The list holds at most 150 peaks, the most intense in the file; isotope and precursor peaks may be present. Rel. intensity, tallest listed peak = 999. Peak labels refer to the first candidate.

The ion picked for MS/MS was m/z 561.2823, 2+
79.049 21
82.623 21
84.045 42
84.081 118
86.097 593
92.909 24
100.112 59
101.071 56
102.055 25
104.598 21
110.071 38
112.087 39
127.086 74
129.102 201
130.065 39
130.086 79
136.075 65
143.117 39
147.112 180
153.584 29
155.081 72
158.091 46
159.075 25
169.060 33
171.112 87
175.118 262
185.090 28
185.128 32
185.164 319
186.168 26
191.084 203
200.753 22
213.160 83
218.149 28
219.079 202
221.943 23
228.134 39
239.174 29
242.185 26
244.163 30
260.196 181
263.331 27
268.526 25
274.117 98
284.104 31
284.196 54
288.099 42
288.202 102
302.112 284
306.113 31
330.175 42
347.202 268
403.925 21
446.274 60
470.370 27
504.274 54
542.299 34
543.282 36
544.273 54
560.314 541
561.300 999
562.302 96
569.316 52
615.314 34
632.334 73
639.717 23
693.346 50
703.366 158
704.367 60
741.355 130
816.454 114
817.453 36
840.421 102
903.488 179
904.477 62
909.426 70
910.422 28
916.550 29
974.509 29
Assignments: 175.118 y1 +R, 288.202 y2 +I, 504.274 y4 +SE, 632.334 y5 +Q, 703.366 y6 +A, 816.454 y7 +L, 903.488 y8 +S, 219.079 b2 +M[+15.9949]A, 306.113 b3 +S, 158.091 y1-NH3, 615.314 y5-NH3, 155.081 b2-CH4SO, 288.099 b3-H2O, 191.084 a2, 84.045 immonium E-H2O, 86.097 immonium L/I, 101.071 immonium Q, 102.055 immonium E, 112.087 immonium R-NH3, 704.367 y6 isotope, 817.453 y7 isotope
Sequences that fit:
  M[+15.9949]ASLAQSEIR, 0.99
Molecular formula: C45H80N14O17S
Monoisotopic mass: 1120.5547 Da
Mass error: -4.1 ppm
Intensity explained: 31%
Protein match: Aminotransferase (NITMOv2_4823, A0A0K2GJS5)
Protein positions: 9-18
Protein's organism: Nitrospira moscoviensis

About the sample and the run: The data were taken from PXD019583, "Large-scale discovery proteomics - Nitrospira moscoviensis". The sample was taken from Nitrospira moscoviensis. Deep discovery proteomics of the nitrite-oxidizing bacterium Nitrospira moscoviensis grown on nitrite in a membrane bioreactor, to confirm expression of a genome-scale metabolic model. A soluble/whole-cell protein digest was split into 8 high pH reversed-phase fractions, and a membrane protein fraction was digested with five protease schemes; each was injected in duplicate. The sample: run type: fraction series; strain: M-1; genome: NZ_CP011801.1; material: cells; medium: NOB mineral salts medium with nitrite; setting: membrane bioreactor, steady state; extract: soluble protein fraction, high pH reversed-phase fractionated; fraction: high pH fraction 3. Cleaved with trypsin. The measurements were made on Q Exactive.